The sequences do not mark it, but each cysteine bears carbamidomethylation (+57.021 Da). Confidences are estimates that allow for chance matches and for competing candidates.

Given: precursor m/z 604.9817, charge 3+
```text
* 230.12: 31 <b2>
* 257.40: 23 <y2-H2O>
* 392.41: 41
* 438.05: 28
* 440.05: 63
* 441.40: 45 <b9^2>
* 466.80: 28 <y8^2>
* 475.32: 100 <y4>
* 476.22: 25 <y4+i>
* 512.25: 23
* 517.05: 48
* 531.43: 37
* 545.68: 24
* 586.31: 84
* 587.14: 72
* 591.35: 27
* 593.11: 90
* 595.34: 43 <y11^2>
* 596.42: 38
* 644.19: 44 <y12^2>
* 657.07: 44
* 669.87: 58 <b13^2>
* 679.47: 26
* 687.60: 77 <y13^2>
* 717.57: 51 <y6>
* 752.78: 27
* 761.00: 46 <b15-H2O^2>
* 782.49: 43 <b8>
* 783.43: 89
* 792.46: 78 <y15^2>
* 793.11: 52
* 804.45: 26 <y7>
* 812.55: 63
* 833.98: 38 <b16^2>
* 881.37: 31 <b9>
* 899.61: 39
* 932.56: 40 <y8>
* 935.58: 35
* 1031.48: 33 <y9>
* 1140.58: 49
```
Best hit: DNPLSPSAVQSLESLQK
Confidence: firm
Modified residues: none | Chemical formula: C77H129N21O29 | Calculated mass: 1811.9265 Da | Mass error: -1.8 ppm | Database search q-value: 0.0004 | Observed mass: 1811.923 Da | Residues whose order the peaks leave open: D1-N2, P3-L4, S7-A8, L12-E13, S14-Q16

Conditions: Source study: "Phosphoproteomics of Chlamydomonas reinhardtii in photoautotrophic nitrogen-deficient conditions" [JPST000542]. Experimental condition: organism: Chlamydomonas reinhardtii; material: cells; genotype: tar1-1 mutant; medium: photoautotrophic, nitrogen-deficient, air with 5% CO2. Proteolysis: trypsin. Instrument: LTQ Orbitrap. Fragment masses are of low resolution, good to about 0.5 m/z.